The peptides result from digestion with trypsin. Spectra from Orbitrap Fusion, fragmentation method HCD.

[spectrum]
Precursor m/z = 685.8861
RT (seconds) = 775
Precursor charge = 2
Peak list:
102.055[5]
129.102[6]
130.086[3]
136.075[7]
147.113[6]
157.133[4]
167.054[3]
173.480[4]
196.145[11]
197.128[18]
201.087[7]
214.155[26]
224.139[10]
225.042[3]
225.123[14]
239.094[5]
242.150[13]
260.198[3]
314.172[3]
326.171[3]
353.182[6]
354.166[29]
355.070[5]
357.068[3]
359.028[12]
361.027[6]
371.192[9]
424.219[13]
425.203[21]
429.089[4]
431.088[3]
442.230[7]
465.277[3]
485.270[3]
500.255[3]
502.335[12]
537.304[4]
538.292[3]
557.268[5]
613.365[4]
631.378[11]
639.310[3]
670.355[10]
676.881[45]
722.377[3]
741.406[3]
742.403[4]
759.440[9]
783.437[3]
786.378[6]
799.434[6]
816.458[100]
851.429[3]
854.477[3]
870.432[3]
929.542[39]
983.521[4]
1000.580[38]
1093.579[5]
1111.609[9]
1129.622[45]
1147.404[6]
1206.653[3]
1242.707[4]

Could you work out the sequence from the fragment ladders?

The uncharged mass of the precursor at m/z 685.8861 (2+) is 1369.758 Da.

y series | from C-terminus | start H2O + H+ (19.018):
y1 147.113: +128.095 = K
y2 260.198: +113.085 = L/I
y(n) 502.335: +242.137 = possibly E + L/I, or K + N (order not shown)
y(n) 631.378: +129.043 = E
y(n) 759.440: +128.062 = Q
y(n) 816.458: +57.018 = G
y(n) 929.542: +113.084 = L/I
y(n) 1000.580: +71.038 = A
y(n) 1129.622: +129.042 = E
y(n) 1242.707: +113.085 = L/I
The whole peptide (MH+) lies 128.06 above the last y ion, matching Q

b ladder from the N-terminus, baseline proton = 1.007:
b2 242.150: +241.143 = possibly L/I + Q (order not shown)
b3 371.192: +129.042 = E
b4 442.230: +71.038 = A

Partial sequence: QLEALGQE[gap 242.137]LK. Each L may be isoleucine.

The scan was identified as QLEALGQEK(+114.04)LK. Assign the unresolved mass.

242.137 Da is K(+114.04), whose residues add up to 242.138.
Total: 1369.757 Da calculated, 1369.758 Da from the precursor.

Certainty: 0.99
Annotation: y1 (147.113), y2 (260.198), y3 (502.335), y4 (631.378), y5 (759.440), y6 (816.458), y7 (929.542), y7^2+ (465.277), y8 (1000.580), y9 (1129.622), y10 (1242.707), b2 (242.150), b3 (371.192), b4 (442.230), y1-18 (129.102), y1-17 (130.086), y4-18 (613.365), y5-17 (742.403), y6-17 (799.434), y9-18 (1111.609), b2-18 (224.139), b2-17 (225.123), b3-18 (353.182), b3-17 (354.166), b4-18 (424.219), b4-17 (425.203), b5-18 (537.304), b5-17 (538.292), b7-18 (722.377), b8-18 (851.429), b10-18 (1206.653), a2 (214.155), precursor-18^2+ (676.881), int(EA) (201.087), int(LEA) (314.172), int(EK(+114.04)L) (485.270), int(GQEK(+114.04)) (557.268), E immonium (102.055)